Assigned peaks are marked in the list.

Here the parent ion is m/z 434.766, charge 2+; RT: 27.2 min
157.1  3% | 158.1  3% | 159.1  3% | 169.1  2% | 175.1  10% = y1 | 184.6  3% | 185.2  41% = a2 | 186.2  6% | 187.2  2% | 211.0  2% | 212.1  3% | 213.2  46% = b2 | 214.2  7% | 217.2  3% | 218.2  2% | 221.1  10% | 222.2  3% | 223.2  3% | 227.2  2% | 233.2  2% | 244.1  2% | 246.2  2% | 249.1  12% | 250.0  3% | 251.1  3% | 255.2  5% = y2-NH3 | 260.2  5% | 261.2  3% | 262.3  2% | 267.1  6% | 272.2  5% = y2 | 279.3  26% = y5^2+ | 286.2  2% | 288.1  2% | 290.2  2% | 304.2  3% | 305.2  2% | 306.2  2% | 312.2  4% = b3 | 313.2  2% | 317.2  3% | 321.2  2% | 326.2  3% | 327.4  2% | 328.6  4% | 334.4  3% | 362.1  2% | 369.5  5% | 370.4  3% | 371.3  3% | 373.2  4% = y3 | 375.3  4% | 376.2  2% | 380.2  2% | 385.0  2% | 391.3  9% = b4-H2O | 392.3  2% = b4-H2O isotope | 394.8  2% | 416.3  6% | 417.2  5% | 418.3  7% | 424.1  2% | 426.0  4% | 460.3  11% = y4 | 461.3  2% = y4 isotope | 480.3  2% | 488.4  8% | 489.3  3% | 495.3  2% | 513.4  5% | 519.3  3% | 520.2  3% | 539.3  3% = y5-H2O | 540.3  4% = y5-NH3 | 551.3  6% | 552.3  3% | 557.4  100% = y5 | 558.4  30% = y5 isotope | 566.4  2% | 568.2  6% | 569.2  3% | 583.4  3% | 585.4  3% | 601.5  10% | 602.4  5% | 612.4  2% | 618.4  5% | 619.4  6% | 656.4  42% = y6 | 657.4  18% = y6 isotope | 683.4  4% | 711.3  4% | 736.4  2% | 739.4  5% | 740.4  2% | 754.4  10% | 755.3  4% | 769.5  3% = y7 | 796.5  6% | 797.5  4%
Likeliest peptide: VIVPSTPR [99%]
Modifications: none | Calculated monoisotopic mass: 867.5178 Da | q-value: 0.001 | Order not shown by the fragments: none

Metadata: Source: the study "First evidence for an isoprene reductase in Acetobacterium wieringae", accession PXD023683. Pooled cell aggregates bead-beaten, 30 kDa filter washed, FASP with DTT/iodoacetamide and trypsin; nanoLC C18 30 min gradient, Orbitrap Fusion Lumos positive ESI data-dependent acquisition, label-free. Conditions of this sample: organism: enrichment culture (Acetobacterium wieringae and Comamonas sp.); material: cells; medium: H2/bicarbonate minimal medium; treatment: no isoprene; time: 10 days. enzyme=trypsin. Acquired on Orbitrap Fusion Lumos with HCD. MS2 resolution: low (0.5 m/z tolerance).